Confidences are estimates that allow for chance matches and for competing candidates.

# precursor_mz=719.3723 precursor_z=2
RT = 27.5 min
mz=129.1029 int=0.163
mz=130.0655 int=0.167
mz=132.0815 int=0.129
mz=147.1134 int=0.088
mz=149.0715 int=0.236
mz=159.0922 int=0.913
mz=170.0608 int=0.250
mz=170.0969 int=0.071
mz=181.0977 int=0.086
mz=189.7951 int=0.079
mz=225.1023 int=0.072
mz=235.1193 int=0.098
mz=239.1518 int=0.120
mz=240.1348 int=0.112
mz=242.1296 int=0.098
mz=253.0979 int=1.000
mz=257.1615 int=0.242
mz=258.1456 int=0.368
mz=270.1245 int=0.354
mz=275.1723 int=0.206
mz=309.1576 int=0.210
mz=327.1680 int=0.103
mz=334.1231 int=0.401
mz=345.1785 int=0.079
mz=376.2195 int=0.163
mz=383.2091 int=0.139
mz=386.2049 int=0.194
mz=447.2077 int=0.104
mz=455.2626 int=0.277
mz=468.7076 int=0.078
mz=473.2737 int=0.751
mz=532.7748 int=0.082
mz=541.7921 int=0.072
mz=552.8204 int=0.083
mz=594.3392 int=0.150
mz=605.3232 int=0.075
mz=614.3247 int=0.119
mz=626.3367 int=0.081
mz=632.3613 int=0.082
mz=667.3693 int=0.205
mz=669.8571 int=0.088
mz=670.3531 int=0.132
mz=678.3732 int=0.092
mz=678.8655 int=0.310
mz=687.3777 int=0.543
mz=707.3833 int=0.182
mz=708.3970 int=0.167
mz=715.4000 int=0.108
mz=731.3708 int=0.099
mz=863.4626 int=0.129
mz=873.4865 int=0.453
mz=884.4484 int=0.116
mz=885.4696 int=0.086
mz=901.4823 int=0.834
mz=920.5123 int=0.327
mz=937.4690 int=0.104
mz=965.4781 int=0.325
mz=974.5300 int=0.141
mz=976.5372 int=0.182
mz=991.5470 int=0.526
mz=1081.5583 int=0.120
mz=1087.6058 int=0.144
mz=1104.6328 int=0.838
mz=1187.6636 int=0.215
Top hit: WM(+15.99)LAGRPHPTQK (0.90)
Chemical formula: C64H100N20O16S
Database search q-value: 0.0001
Protein match: Acetyl-CoA carboxylase 1 (ACACA, Q13085)
Protein positions: 1936-1947
Order not fixed by the main ion series: G5-R6, P7-H8
Peak identities:
129.10 → y1-18
147.11 → y1
159.09 → immonium W
235.12 → PH internal
257.16 → y2-18
258.15 → y2-17
270.12 → b2-64
275.17 → y2
309.16 → PTQ-18 internal
327.17 → PTQ internal
334.12 → b2
376.22 → y3
383.21 → b3-64
447.21 → b3
455.26 → y4-18
473.27 → y4
552.82 → y10(2+)
594.34 → y11-64(2+)
626.34 → y11(2+)
667.37 → b6-64
687.38 → precursor-64(2+)
707.38 → y6
731.37 → b6
901.48 → b8-64
920.51 → y8
965.48 → b8
991.55 → y9
1087.61 → y10-17
1104.63 → y10
1187.66 → y11-64

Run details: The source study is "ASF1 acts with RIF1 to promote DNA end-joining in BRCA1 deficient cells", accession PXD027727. Organism of origin: Homo sapiens. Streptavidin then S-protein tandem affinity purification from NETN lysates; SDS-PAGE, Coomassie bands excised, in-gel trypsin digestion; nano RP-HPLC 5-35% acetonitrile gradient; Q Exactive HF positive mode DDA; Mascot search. Sample conditions: strain: HEK293T; material: cells; genotype: SFB tag knock-in at endogenous RIF1 N-terminus; treatment: bait: SFB-RIF1; extract: soluble fraction, tandem affinity purification. Enzymatic digestion was performed using trypsin. Run on Q Exactive HF, fragmented with HCD.